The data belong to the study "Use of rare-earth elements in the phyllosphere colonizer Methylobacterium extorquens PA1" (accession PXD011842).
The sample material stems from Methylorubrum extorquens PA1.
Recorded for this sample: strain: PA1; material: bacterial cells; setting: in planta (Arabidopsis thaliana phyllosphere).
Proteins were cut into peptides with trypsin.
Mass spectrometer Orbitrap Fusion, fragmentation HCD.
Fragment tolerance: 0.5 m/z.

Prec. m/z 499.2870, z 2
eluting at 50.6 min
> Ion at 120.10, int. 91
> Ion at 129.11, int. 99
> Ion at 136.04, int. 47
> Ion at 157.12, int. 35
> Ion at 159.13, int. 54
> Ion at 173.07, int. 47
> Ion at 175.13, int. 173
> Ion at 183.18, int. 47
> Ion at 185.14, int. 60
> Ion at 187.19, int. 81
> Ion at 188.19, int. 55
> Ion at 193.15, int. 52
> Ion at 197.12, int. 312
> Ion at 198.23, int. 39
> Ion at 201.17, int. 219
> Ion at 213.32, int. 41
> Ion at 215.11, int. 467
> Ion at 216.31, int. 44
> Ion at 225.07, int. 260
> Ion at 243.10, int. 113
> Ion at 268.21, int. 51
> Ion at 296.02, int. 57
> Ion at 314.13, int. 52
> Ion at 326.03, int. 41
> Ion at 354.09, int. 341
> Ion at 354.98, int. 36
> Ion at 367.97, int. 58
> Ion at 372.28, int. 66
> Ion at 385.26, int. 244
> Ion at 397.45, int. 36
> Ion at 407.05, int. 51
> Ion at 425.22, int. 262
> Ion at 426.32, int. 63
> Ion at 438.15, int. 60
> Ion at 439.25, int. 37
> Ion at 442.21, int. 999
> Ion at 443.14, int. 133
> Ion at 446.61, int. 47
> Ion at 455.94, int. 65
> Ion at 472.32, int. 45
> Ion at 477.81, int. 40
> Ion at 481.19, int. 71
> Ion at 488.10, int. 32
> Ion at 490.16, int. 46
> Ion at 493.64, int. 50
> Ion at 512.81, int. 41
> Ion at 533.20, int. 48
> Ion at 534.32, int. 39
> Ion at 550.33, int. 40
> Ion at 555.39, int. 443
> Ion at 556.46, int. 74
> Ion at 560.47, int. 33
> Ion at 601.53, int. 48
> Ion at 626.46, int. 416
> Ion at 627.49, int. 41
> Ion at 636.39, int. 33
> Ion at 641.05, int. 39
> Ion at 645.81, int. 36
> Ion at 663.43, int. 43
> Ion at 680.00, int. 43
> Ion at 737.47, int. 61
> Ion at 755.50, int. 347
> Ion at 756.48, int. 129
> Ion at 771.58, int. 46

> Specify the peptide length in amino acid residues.
The peptide is 9 residues long.

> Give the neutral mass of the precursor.
From (m/z − 1.00728) × 2 we get 996.559 Da.

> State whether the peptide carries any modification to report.
None.

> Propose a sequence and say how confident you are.
EIEALGPIR
Certainty: firm, 99%
Alternative assignments: none

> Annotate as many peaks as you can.
442.21 [y4] | 215.11 [a2] | 555.39 [y5] | 626.46 [y6] | 755.50 [y7] | 354.09 [b3-H2O] | 425.22 [b4-H2O or y4-NH3] | 225.07 [b2-H2O] | 385.26 [y3] | 175.13 [y1] | 756.48 [y7 isotope] | 243.10 [b2] | 372.28 [b3] | 737.47 [y7-H2O] | 627.49 [y6 isotope] | 354.98 [b3-H2O isotope] | 157.12 [y1-H2O]

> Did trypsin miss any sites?
No, none.

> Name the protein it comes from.
DUF4336 domain-containing protein (TK0001_1299, A0A2N9AKL0), residues 63 to 71 (not unique: other genes encoding it, 3).